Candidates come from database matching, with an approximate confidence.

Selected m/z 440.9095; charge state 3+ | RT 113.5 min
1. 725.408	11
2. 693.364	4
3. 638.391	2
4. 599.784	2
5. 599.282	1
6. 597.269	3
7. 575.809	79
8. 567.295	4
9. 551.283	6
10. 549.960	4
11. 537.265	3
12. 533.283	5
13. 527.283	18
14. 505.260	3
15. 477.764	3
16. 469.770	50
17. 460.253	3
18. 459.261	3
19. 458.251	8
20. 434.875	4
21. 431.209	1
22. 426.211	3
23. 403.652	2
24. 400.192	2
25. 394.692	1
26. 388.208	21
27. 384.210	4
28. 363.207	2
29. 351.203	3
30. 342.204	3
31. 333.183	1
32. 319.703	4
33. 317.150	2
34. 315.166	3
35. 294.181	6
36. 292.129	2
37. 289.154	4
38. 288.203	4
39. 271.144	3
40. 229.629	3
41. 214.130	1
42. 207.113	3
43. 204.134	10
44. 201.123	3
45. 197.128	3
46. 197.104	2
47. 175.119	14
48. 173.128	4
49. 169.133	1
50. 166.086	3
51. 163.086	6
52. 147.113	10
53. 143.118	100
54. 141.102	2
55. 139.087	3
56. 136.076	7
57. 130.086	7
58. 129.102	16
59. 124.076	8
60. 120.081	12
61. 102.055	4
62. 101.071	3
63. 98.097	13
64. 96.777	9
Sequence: [Carbamidomethyl]-LPDGRPAVPWR 90%
Molecular formula: C60H93N19O15
Precursor mass error: -2.4 ppm
Matched intensity: 57%
Peak identities: [(143.118, "a1"), (169.133, "internal VP-CO"), (175.119, "y1"), (197.128, "internal VP"), (214.130, "internal GR"), (229.629, "y3++"), (363.207, "y6++"), (384.210, "y10+++"), (426.211, "internal PDGR"), (458.251, "y3"), (469.770, "y8++"), (527.283, "y9++"), (567.295, "y10-NH3++"), (575.809, "y10++"), (693.364, "b6"), (725.408, "y6")]

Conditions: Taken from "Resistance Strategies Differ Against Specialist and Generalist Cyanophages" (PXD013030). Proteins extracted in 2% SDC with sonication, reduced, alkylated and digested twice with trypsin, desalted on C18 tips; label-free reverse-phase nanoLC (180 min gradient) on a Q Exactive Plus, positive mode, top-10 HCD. Sample details: organism: Synechococcus; treatment: cyanophage infection. Proteins were subjected to digestion with trypsin. Tandem mass spectra were obtained by HCD.